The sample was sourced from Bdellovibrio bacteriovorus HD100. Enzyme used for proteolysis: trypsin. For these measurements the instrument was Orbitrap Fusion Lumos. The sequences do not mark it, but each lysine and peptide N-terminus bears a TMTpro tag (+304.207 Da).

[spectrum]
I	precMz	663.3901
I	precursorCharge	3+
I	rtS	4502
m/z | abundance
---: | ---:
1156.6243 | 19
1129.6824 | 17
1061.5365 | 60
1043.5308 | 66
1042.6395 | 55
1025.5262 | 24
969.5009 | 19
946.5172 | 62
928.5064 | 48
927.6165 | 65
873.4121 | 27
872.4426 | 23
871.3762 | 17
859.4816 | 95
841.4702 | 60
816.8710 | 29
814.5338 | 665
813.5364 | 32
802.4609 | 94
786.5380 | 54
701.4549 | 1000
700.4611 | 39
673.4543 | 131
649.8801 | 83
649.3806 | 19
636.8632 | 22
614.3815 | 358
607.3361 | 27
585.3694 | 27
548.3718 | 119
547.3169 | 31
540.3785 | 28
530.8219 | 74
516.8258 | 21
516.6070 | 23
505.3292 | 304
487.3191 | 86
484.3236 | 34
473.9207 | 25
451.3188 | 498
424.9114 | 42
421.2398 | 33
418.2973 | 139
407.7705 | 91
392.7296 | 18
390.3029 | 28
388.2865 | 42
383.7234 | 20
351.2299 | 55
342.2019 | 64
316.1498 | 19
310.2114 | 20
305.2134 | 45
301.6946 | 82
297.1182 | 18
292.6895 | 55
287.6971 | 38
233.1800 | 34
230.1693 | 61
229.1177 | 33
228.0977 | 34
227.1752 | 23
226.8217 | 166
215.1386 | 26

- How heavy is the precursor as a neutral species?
  It is 1987.148 Da, since (m/z − 1.00728) × 3 gives that value.

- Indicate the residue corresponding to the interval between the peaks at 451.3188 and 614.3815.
  For a gap of 163.0627, the match is tyrosine (Y), with residue mass 163.0633.

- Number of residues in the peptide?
  13 residues long.

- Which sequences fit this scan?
  1. LSPVIIDSGTSYK: 99%

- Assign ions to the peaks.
  227.1752 int. II
229.1177 int. ID
305.2134 intact tag
310.2114 int. PVI
316.1498 int. IDS
342.2019 y3-H2O^2
390.3029 a1
392.7296 y4-H2O^2
418.2973 b1
421.2398 y5-H2O^2
451.3188 y1
487.3191 b2-H2O
505.3292 b2
614.3815 y2
673.4543 a4
701.4549 b4
786.5380 a5
802.4609 y4
814.5338 b5
841.4702 y5-H2O
859.4816 y5
927.6165 b6
928.5064 y6-H2O
946.5172 y6
1042.6395 b7
1043.5308 y7-H2O
1061.5365 y7
1129.6824 b8
1156.6243 y8-H2O